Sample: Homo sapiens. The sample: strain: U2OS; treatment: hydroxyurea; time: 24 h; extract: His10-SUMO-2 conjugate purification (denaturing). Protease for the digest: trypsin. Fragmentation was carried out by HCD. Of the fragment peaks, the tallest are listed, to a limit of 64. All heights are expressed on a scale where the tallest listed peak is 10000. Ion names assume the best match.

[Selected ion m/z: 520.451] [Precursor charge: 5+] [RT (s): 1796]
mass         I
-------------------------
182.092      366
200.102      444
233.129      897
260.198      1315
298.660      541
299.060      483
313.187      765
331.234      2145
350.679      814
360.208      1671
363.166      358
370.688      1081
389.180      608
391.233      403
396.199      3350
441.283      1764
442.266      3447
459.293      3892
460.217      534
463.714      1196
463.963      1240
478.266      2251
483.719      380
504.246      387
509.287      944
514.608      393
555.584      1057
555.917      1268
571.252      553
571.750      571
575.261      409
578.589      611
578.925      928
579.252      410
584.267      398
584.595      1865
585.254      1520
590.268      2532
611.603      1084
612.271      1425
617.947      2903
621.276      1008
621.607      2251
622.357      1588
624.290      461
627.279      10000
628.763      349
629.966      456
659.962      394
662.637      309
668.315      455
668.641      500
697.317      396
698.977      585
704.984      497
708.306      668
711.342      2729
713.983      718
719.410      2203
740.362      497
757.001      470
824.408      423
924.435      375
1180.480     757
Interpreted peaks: [(200.10, "internal-QA"), (260.20, "y2"), (298.66, "b5(2+)"), (313.19, "internal-QAL"), (331.23, "y3"), (360.21, "y6(2+)"), (363.17, "internal-YQA"), (389.18, "internal-QPY"), (396.20, "b3"), (441.28, "y4-H2O"), (442.27, "y4-NH3"), (459.29, "y4"), (460.22, "internal-PYQA"), (509.29, "b4"), (555.58, "b14(3+)"), (555.92, "b14(3+) iso1"), (584.60, "b15(3+)"), (622.36, "y5"), (627.28, "b16(3+)"), (629.97, "y16(3+)"), (668.32, "y17(3+)"), (697.32, "y18(3+)"), (711.34, "b6"), (713.98, "b18(3+)"), (719.41, "y6"), (1180.48, "b10")]
Best hit: (-17.03)-QQRLSDGC(+57.02)HDRRGDSQPYQALK (firm)
Modified residues: cyclisation to pyroglutamate on the N-terminus and carbamidomethylation on C8
Formula: C106H168N38O37S
Bonds covered: 12 of 21
Taxon: Homo sapiens
Observed mass: 2597.219 Da